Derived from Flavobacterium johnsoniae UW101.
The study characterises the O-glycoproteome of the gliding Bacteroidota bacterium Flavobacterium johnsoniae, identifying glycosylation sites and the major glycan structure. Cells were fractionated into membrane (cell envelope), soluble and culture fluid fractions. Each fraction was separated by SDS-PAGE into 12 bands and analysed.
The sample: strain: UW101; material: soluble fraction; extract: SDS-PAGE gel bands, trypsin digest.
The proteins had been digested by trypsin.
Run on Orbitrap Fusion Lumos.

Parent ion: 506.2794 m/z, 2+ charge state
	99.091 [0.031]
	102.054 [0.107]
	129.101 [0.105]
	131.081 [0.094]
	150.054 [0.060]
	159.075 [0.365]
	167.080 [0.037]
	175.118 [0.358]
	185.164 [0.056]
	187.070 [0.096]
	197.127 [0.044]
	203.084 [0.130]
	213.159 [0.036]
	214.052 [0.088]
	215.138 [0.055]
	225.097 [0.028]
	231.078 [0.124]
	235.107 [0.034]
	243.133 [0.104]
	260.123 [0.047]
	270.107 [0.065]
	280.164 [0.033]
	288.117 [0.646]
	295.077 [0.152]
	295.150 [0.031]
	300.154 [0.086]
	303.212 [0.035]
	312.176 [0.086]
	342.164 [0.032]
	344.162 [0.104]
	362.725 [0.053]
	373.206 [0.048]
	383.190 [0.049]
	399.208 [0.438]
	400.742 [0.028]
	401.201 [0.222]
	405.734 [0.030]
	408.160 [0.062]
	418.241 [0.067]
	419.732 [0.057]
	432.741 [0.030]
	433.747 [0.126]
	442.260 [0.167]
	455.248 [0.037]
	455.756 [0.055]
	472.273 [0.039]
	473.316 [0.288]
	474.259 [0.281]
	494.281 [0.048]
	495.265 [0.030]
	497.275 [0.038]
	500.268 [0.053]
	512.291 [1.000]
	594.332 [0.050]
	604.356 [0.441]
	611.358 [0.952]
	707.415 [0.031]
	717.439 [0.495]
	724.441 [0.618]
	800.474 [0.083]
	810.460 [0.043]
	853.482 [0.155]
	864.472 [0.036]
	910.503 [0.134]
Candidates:
#1 TGQ[+0.9840]LVLSHR	high
Elemental formula: C43H74N14O14
Calculated mass: 1010.5509 Da
Matched intensity: 65%
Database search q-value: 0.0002
Measured neutral mass: 1010.544 Da
Peak labels: 512.291 (y4); 611.358 (y5); 288.117 (b3); 724.441 (y6); 399.208 (y3); 159.075 (b2); 175.118 (y1); 401.201 (b4); 853.482 (y7); 910.503 (y8); 243.133 (int Q[+0.9840]L); 187.070 (int GQ[+0.9840]); 131.081 (a2); 300.154 (int GQ[+0.9840]L); 312.176 (y2); 418.241 (y7-H2O++); 270.107 (b3-H2O); 185.164 (int LV-CO); 215.138 (int Q[+0.9840]L-CO); 455.756 (y8++); 500.268 (b5); 362.725 (y6++); 594.332 (y5-NH3); 383.190 (b4-H2O); 373.206 (a4); 494.281 (y4-H2O); 260.123 (a3); 472.273 (a5); 497.275 (prec-H2O++); 213.159 (int LV); 295.150 (y2-NH3); 707.415 (y6-NH3); 495.265 (y4-NH3); 225.097 (int SH)